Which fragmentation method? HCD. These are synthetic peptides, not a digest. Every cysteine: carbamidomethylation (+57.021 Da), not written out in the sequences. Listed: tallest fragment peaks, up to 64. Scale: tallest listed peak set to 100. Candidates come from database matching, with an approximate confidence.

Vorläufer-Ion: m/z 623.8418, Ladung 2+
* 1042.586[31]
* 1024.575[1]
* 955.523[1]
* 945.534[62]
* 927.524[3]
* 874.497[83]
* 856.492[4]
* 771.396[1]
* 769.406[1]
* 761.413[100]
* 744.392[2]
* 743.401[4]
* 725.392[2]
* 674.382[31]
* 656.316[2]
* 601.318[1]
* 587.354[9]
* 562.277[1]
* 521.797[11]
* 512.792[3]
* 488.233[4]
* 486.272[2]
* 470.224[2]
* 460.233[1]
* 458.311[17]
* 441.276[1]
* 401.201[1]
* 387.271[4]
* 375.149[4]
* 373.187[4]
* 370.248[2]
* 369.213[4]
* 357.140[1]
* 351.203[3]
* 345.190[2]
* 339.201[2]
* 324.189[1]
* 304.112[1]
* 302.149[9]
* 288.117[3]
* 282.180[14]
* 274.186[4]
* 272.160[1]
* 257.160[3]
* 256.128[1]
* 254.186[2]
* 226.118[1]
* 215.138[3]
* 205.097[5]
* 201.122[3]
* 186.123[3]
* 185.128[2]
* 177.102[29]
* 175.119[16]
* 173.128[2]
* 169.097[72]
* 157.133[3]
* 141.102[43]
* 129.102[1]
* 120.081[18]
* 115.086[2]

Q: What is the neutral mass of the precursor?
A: By the relation M = (m/z − 1.00728) × 2, M is 1245.669 Da.

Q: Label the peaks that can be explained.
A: immonium F 120.081, internal PA-CO 141.102, internal AL-CO 157.133, internal PA 169.097, internal LS-CO 173.128, y1 175.119, a2 177.102, internal AL 185.128, internal LS 201.122, b2 205.097, y2-NH3 257.160, internal ALS 272.160, y2 274.186, internal PAL 282.180, internal SEA 288.117, b3 302.149, internal SSE 304.112, a4 345.190, internal PALS 369.213, y3-NH3 370.248, b4 373.187, internal SSEA 375.149, y3 387.271, internal SEAL 401.201, y4 458.311, b5 486.272, y10-H2O++ 512.792, y10++ 521.797, y5 587.354, y6 674.382, y7-H2O 743.401, y7-NH3 744.392, y7 761.413, y8-H2O 856.492, y8 874.497, y9-H2O 927.524, y9 945.534, y10-H2O 1024.575, y10 1042.586

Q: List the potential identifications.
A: GFPALSSEALVR
Posterior probability: 0.99